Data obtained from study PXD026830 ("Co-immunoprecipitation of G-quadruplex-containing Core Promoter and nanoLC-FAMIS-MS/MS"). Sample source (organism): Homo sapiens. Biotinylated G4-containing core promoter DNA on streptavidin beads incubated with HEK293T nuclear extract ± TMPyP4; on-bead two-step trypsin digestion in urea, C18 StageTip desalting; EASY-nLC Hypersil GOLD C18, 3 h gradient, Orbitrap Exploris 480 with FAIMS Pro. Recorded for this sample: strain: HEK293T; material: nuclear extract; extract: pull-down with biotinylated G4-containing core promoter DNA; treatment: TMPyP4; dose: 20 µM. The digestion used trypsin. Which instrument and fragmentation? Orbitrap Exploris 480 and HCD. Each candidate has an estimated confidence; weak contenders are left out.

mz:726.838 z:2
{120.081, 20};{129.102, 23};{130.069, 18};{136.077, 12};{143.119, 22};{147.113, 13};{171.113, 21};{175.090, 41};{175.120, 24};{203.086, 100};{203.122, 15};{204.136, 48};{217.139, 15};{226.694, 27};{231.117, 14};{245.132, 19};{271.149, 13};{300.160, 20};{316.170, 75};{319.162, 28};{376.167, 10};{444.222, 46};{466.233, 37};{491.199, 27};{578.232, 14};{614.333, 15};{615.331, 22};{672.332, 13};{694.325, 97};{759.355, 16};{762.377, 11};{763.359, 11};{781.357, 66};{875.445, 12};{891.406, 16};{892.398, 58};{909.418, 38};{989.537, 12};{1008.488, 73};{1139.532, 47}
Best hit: no peptide assigned